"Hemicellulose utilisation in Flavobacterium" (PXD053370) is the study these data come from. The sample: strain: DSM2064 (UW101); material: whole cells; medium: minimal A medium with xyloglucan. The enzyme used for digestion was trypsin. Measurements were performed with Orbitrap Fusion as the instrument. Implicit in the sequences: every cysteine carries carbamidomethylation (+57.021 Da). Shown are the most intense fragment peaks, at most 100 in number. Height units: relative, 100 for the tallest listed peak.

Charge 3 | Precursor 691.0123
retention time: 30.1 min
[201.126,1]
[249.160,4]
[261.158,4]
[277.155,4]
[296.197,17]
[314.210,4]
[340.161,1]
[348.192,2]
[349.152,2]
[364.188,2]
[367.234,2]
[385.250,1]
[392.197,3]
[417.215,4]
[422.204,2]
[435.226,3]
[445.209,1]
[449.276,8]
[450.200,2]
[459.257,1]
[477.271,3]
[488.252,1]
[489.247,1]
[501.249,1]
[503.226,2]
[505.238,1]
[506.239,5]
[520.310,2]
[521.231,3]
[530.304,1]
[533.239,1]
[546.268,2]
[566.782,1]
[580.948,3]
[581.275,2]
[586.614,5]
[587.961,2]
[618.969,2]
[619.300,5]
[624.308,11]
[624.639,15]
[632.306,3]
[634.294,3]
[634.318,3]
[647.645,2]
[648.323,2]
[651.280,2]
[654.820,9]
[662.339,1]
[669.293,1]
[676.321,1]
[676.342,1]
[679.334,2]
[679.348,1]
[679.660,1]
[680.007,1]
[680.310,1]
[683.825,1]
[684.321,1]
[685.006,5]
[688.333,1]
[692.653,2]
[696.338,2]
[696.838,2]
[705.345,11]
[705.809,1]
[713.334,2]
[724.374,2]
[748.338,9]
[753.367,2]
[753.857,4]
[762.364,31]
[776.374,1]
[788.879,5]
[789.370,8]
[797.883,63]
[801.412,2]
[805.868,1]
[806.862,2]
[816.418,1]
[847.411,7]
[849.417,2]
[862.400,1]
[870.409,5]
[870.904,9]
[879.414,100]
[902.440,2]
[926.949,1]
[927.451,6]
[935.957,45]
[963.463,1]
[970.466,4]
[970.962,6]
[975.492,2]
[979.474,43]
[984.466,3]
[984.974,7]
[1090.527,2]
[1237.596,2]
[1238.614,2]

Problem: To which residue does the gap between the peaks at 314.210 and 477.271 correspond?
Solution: The match is tyrosine (Y): gap 163.061, residue mass 163.063.

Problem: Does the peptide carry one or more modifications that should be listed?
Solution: Modifications to report: none.

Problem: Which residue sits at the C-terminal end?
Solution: It is lysine (K).

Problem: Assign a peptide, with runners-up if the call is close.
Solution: LSIYANTAFDKVNQNMNK [firm, 99%]

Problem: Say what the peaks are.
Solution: 201.126 -> b2 | 249.160 -> int(IY-CO) | 261.158 -> y2 | 277.155 -> int(IY) | 296.197 -> b3-H2O | 314.210 -> b3 | 348.192 -> int(IYA) | 349.152 -> int(YAN) | 364.188 -> int(SIY) | 392.197 -> y3 | 449.276 -> a4 | 450.200 -> int(YANT) | 459.257 -> b4-H2O | 477.271 -> b4 | 488.252 -> y8++ | 506.239 -> y4 | 530.304 -> b5-H2O | 586.614 -> y15+++ | 619.300 -> y10++ | 624.308 -> y16+++ | 624.639 -> y16+++ M+1 | 634.294 -> y5 | 654.820 -> y11++ | 662.339 -> b6 | 685.006 -> parent-H2O+++ | 696.338 -> y12-H2O++ | 696.838 -> y12-NH3++ | 705.345 -> y12++ | 748.338 -> y6 | 753.367 -> y13-H2O++ | 753.857 -> y13-NH3++ | 762.364 -> y13++ | 788.879 -> y14-H2O++ | 789.370 -> y14-NH3++ | 797.883 -> y14++ | 816.418 -> b8-H2O | 847.411 -> y7 | 870.409 -> y15-H2O++ | 870.904 -> y15-NH3++ | 879.414 -> y15++ | 926.949 -> y16-H2O++ | 927.451 -> y16-NH3++ | 935.957 -> y16++ | 970.466 -> y17-H2O++ | 970.962 -> y17-NH3++ | 975.492 -> y8 | 979.474 -> y17++ | 1090.527 -> y9 | 1237.596 -> y10